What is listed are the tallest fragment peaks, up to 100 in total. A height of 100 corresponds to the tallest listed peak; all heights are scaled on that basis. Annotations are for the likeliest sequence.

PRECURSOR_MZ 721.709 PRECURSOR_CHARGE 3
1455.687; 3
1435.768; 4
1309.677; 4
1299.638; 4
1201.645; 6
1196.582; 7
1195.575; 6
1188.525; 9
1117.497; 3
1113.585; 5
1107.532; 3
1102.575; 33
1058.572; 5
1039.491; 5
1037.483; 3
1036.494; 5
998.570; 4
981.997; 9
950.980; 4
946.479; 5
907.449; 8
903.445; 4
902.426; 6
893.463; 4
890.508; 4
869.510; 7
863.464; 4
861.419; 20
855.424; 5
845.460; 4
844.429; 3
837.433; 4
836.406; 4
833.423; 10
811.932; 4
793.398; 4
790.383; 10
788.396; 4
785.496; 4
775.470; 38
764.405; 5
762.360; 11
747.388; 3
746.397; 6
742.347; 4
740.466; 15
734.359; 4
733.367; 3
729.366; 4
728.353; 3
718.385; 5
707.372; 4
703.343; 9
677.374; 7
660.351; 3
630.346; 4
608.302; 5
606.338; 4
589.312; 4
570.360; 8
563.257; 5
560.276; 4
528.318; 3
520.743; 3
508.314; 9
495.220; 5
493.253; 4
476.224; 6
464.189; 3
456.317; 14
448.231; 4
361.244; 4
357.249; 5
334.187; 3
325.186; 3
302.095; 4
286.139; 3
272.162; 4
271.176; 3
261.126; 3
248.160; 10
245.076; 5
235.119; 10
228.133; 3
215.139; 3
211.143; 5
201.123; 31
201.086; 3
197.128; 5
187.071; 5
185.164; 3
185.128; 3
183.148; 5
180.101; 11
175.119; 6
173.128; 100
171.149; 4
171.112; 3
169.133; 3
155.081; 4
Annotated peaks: 173.128 a2 | 201.123 b2 | 228.133 internal GGI | 248.160 y2 | 272.162 b3 | 286.139 internal GID | 334.187 internal PHV | 361.244 y3 | 448.231 internal NPHV | 464.189 internal DNPH | 508.314 y4 | 528.318 internal PGIFI | 718.385 y13^2+ | 728.353 b8 | 775.470 y7 | 946.479 y18^2+ | 981.997 y19^2+ | 1102.575 y10 | 1201.645 y11 | 1435.768 y13
Putative peptide: SIAGGIDNPHVPDDPGIFITK, probability 0.98
Mods: none | Chemical formula: C97H151N25O31 | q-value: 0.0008 | Protein's organism: Mus musculus | Neutral mass: 2162.105 Da | Peptide ends: one end was not made by the enzyme

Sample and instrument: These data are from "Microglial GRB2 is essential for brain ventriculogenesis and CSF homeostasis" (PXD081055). The sample was obtained from Mus musculus. Protease for the digest: trypsin. The fragmentation method was HCD, and the measurements were made on Q Exactive Plus.